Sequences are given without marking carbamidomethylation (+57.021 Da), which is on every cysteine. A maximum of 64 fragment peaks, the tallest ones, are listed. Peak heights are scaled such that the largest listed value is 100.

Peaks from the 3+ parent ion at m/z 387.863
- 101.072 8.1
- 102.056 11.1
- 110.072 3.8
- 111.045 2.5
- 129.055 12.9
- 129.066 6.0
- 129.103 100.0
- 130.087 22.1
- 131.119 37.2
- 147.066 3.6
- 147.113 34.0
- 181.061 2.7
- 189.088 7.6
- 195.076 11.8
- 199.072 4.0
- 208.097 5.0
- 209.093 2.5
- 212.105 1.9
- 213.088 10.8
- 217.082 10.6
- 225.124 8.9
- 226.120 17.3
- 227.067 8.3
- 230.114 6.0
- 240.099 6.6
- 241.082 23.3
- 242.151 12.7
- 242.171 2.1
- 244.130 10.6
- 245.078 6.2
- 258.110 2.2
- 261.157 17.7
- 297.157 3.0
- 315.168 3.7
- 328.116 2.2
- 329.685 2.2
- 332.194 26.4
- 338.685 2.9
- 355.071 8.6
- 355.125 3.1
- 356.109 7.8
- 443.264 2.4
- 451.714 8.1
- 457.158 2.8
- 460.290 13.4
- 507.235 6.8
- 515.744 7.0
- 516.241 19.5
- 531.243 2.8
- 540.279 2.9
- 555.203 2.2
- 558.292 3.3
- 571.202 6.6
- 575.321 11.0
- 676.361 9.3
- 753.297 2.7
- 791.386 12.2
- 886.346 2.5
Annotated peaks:
m/z 147.11: y1
m/z 261.16: y2
m/z 332.19: y3
m/z 460.29: y4
m/z 575.32: y5
m/z 676.36: y6
m/z 338.69: y6++
m/z 791.39: y7
m/z 242.15: b2
m/z 129.10: y1-H2O
m/z 130.09: y1-NH3
m/z 244.13: y2-NH3
m/z 315.17: y3-NH3
m/z 443.26: y4-NH3
m/z 558.29: y5-NH3
m/z 329.69: y6-H2O++
m/z 451.71: y8-H2O++
m/z 515.74: y9-H2O++
m/z 516.24: y9-NH3++
m/z 225.12: b2-NH3
m/z 101.07: immonium Q
m/z 102.06: immonium E
Best hit: LQEDTDKANK
Confidence: almost certain
Modifications: none
Theoretical neutral mass: 1160.5673 Da
Intensity explained: 58%
Protein match: Nucleoprotein TPR (TPR, P12270)
Position in protein: 468-477
Measured neutral mass: 1160.567 Da
Order taken from the database: L1-Q2

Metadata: The specimen is from Homo sapiens. Experimental condition: strain: HEK293T; material: cell lysate; genotype: transient expression of GFP-TLNRD1; treatment: GFP-TLNRD1 bait; medium: DMEM with 10% fetal bovine serum; extract: GFP-Trap pulldown. Proteolysis: trypsin. Peptides were fragmented with HCD and the spectra were recorded on Orbitrap Fusion Lumos.